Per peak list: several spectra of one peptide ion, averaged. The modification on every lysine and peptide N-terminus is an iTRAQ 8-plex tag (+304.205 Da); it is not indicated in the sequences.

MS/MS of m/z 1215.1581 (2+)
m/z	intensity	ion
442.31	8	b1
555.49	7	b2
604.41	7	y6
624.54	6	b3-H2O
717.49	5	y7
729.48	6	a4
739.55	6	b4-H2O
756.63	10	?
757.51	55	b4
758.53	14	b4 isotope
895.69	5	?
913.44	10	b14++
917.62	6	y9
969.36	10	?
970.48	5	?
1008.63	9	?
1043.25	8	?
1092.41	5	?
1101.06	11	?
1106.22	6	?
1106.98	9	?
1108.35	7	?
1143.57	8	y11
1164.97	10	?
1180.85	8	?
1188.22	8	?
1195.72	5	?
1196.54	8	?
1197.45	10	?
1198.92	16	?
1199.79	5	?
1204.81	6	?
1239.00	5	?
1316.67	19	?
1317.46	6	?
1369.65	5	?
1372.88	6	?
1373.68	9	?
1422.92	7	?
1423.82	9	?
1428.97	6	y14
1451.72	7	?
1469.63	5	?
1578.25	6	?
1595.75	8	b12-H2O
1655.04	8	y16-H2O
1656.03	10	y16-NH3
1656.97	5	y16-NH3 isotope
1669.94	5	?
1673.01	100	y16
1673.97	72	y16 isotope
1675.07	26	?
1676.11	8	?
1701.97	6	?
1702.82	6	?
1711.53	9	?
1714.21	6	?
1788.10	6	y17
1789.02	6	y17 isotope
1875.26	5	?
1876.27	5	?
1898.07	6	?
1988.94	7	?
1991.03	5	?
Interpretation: HLSDPFGNNLLTVIAGTAER, probability 90%
Backbone bonds with an ion: 9 of 19
Taxon: Arabidopsis thaliana
Order not shown by the fragments: P5-F6, G7-N9, T12-V13, A15-R20

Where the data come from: Source organism: Arabidopsis thaliana. The experiment used CID for fragmentation. Fragment tolerance: 0.5 m/z.